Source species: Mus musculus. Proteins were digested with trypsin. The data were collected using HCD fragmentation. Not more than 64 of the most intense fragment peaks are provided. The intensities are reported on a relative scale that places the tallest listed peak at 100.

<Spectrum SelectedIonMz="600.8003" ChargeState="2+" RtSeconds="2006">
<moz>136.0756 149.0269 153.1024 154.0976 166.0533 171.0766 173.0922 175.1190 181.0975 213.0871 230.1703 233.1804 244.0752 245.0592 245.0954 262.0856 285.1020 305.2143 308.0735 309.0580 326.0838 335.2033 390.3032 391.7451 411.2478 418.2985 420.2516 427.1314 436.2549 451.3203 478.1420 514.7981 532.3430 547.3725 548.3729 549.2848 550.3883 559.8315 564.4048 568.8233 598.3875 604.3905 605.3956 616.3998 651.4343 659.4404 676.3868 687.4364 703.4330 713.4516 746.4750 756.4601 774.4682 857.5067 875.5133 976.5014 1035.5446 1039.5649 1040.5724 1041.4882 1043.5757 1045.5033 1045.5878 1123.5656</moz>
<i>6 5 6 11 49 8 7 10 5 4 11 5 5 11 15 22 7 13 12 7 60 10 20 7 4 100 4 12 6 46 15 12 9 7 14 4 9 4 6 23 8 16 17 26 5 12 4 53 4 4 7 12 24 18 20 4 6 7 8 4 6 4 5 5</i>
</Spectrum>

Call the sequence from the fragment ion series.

Since the precursor at m/z 600.8003 has charge 2+, its neutral mass is 1199.586 Da.

We read the y series from the C-terminus, starting from water plus a proton (19.018):
y1 166.0533: +147.0355 = M(+15.99)
y2 326.0838: +160.0305 = C(+57.02)
y3 427.1314: +101.0476 = T
From the last y ion to the intact peptide (MH+): 773.46 = an open gap

Start at 1.007 (a proton) and follow the b series from the N-terminus:
b1 418.2985: +417.2912 = L/I with the terminal +304.21
b3 616.3998: +198.1013 = possibly P + T
b4 687.4364: +71.0366 = A
b5 774.4682: +87.0318 = S
b6 875.5133: +101.0451 = T
b7 1035.5446: +160.0313 = C(+57.02)
Interval from the last b ion to the full peptide (MH+ less H2O): 147.04 = M(+15.99)

So far the sequence reads [TMTpro]-L[gap 198.1013]ASTC[Carbamidomethyl]M[Oxidation], with masses in place of the unread parts. Any L could be I.

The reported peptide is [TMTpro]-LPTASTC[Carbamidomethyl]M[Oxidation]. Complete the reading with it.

- PT: calculated 198.100, observed 198.1013
The whole peptide comes to 1199.585 Da, against 1199.586 measured.

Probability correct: 0.99
Peak identities: 166.0533 y1; 326.0838 y2; 427.1314 y3; 418.2985 b1; 616.3998 b3; 687.4364 b4; 774.4682 b5; 875.5133 b6; 1035.5446 b7; 262.0856 y2-CH4SO; 308.0735 y2-H2O; 598.3875 b3-H2O; 756.4601 b5-H2O; 857.5067 b6-H2O; 390.3032 a1; 659.4404 a4; 746.4750 a5; 173.0922 internal-TA; 305.2143 whole tag